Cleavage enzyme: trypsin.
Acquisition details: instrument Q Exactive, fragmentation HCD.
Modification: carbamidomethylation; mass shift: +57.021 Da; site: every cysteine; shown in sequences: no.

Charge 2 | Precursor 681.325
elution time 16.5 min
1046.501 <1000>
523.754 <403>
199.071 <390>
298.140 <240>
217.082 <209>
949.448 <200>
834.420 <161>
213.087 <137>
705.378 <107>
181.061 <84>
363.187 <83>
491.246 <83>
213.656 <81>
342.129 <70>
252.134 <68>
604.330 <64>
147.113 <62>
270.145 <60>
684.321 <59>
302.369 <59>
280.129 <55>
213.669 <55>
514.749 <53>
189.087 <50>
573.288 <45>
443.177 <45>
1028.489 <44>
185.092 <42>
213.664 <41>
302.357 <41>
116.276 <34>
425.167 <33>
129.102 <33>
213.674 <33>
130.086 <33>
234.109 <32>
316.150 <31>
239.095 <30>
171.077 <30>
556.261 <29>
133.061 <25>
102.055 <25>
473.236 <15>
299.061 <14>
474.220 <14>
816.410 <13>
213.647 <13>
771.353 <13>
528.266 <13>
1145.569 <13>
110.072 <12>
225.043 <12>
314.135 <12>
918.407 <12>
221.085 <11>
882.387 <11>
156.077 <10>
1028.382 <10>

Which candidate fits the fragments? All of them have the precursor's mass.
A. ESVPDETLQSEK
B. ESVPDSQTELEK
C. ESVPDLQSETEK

A - ESVPDETLQSEK. b and y ions with a match: 13 for A, 9 for B and 9 for C.

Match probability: 99%
Fragment ions:
1046.501 → y(9)
523.754 → y(9) 2+
199.071 → b(2)-H2O
298.140 → b(3)-H2O
217.082 → b(2)
949.448 → y(8)
834.420 → y(7)
213.087 → int(PD)
705.378 → y(6)
363.187 → y(3)
491.246 → y(4)
342.129 → int(PDE)
604.330 → y(5)
147.113 → y(1)
684.321 → int(PDETLQ)
514.749 → y(9)-H2O 2+
189.087 → a(2)
573.288 → y(10) 2+
443.177 → int(PDET)
1028.489 → y(9)-H2O
185.092 → int(PD-CO)
129.102 → y(1)-H2O
130.086 → y(1)-NH3
316.150 → b(3)
556.261 → int(PDETL)
102.055 → a(1)
473.236 → y(4)-H2O
474.220 → y(4)-NH3
816.410 → y(7)-H2O
1145.569 → y(10)